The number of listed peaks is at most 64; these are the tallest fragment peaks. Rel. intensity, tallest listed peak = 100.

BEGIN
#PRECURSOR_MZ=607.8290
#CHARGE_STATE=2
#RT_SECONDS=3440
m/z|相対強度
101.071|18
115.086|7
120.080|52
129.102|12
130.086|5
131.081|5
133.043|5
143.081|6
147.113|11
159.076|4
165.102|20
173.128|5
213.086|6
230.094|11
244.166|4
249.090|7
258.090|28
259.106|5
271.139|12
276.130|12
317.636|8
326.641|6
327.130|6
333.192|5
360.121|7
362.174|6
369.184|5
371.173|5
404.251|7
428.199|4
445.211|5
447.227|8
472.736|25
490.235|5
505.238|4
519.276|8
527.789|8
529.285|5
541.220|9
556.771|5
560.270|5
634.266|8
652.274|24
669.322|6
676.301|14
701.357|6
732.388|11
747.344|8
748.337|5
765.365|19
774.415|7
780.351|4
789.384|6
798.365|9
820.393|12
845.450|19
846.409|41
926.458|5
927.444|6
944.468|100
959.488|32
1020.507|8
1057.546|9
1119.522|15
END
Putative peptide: AAQVAEQALWK [0.90]
Mods: none
Monoisotopic mass: 1213.6455 Da
Precursor mass error: -1.7 ppm
Share of listed intensity explained: 14%
Measured neutral mass: 1213.643 Da
Residues the ladder does not order: E6-L9
Assignments:
ion	m/z
y(7)	845.450
imm Q	101.071
y(1)-H2O	129.102
b(3)	271.139
y(1)	147.113
y(9)-H2O++	527.789
y(6)	774.415
a(2)	115.086
b(2)	143.081
y(1)-NH3	130.086
y(2)	333.192
Likely interfering peptide: FQQTM(ox)ILPDNVDKEK (3+), giving y(3) 404.251, b(4) 505.238, y(4) 519.276, b(5) 652.274, y(6) 732.388, y(8) 944.468, y(9) 1057.546

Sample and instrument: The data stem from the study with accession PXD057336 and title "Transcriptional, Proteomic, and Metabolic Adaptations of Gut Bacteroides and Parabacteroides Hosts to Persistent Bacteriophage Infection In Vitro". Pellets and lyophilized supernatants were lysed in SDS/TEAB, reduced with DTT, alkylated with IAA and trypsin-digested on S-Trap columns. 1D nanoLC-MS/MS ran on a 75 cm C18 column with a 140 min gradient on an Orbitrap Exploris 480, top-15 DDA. Protease used: trypsin. These are HCD spectra acquired on Orbitrap Exploris 480.